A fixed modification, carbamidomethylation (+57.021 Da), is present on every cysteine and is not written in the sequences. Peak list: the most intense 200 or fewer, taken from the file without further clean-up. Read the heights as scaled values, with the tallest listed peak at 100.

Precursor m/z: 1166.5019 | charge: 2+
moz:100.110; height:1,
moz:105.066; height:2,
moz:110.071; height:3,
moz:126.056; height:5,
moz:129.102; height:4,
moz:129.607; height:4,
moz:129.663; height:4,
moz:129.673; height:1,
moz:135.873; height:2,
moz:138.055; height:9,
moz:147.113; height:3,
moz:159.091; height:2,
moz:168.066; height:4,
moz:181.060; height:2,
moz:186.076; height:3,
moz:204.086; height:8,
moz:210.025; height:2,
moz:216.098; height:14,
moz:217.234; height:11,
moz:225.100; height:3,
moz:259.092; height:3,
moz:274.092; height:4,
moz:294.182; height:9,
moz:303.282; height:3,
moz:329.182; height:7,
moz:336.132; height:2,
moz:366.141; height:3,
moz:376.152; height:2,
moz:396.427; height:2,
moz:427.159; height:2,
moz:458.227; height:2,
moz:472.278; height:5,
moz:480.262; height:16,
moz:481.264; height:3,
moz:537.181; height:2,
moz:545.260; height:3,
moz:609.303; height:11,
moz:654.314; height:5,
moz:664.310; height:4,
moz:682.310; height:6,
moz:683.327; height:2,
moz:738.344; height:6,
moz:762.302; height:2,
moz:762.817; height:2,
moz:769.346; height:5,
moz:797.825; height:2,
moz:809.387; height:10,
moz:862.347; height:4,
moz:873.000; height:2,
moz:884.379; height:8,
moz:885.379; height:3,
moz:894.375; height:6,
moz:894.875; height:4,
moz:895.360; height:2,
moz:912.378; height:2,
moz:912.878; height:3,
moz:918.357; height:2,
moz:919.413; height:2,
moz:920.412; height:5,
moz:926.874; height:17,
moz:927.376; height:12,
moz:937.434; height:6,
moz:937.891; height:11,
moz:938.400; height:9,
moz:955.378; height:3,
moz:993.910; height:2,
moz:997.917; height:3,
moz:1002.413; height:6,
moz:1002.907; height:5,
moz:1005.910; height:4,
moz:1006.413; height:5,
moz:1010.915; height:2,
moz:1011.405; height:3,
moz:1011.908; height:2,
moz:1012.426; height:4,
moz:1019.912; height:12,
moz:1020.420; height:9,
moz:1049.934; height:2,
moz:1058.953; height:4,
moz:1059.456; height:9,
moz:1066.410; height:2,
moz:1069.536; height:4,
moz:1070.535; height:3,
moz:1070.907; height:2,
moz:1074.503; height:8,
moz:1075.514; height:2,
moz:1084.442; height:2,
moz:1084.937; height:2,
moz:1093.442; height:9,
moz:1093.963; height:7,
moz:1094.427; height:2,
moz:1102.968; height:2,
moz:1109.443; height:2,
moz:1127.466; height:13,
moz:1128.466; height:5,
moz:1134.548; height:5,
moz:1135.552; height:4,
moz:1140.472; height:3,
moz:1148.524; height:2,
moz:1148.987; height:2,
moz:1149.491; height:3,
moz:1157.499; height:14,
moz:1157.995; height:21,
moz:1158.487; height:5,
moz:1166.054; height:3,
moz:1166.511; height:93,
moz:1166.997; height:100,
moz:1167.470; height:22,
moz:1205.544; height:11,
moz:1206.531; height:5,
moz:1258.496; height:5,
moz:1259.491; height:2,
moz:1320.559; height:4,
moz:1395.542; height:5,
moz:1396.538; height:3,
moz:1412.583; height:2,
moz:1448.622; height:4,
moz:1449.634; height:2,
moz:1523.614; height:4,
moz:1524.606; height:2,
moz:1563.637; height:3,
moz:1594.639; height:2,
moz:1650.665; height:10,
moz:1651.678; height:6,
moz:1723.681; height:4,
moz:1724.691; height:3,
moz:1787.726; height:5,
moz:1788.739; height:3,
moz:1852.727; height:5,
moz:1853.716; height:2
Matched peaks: [(147.113, "y1 +K"), (294.182, "y2 +F"), (480.262, "y3 +W"), (609.303, "y4 +E"), (738.344, "y5 +E"), (809.387, "y6 +A"), (937.434, "y7 +Q"), (1074.503, "y8 +H"), (1205.544, "y9 +M"), (1320.559, "y10 +N[Deamidated]"), (1448.622, "y11 +Q"), (1563.637, "y12 +D"), (1650.665, "y13 +S"), (1787.726, "y14 +H"), (894.375, "y14^2"), (937.891, "y15^2 +S"), (1002.413, "y16^2 +E"), (1058.953, "y17^2 +L"), (216.098, "b2 +SQ"), (329.182, "b3 +L"), (458.227, "b4 +E"), (545.260, "b5 +S"), (682.310, "b6 +H"), (769.346, "b7 +S"), (884.379, "b8 +D"), (1012.426, "b9 +Q"), (1127.466, "b10 +N[Deamidated]"), (1258.496, "b11 +M"), (1395.542, "b12 +H"), (1523.614, "b13 +Q"), (762.302, "b13^2"), (1594.639, "b14 +A"), (797.825, "b14^2"), (1723.681, "b15 +E"), (862.347, "b15^2"), (1852.727, "b16 +E"), (926.874, "b16^2"), (1019.912, "b17^2 +W"), (1093.442, "b18^2 +F"), (129.102, "y1-18"), (919.413, "y7-18"), (920.412, "y7-17"), (993.910, "y16-17^2"), (1049.934, "y17-18^2"), (664.310, "b6-18"), (1109.443, "b10-18"), (918.357, "b16-17^2"), (1010.915, "b17-18^2"), (1011.405, "b17-17^2"), (1084.442, "b18-18^2"), (654.314, "a6"), (1157.499, "p-18^2"), (225.100, "int(SH)"), (259.092, "int(EE)"), (427.159, "int(SHSD)"), (110.071, "imm H"), (159.091, "imm W"), (481.264, "y3 13C"), (885.379, "b8 13C"), (894.875, "y14^2 13C"), (927.376, "b16^2 13C"), (938.400, "y15^2 13C"), (1002.907, "y16^2 13C"), (1011.908, "b17-17^2 13C"), (1020.420, "b17^2 13C"), (1059.456, "y17^2 13C"), (1075.514, "y8 13C"), (1084.937, "b18-18^2 13C"), (1128.466, "b10 13C"), (1157.995, "p-18^2 13C"), (1158.487, "p-18^2 13C2"), (1259.491, "b11 13C"), (1396.538, "b12 13C"), (1449.634, "y11 13C"), (1524.606, "b13 13C"), (1651.678, "y13 13C"), (1724.691, "b15 13C"), (1788.739, "y14 13C"), (1853.716, "b16 13C")]
Peptide call: SQLESHSDQN[Deamidated]MHQAEEWFK, 99%
Mods: deamidation on N10
Monoisotopic mass: 2330.9862 Da
Matched intensity: 54%
Bond coverage: 17 of 18
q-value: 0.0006

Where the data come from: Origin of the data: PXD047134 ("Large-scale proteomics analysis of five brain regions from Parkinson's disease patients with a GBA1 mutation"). Species: Homo sapiens. Non-targeted proteomics of post-mortem brain tissue from Parkinson's disease patients with a GBA1 mutation, idiopathic Parkinson's disease patients and matched controls. The study asks how protein levels and pathways differ between these groups across five brain regions. Recorded for this sample: material: brain tissue; clinical group: control. Digest: trypsin. Recorded with HCD fragmentation (instrument: Q Exactive HF).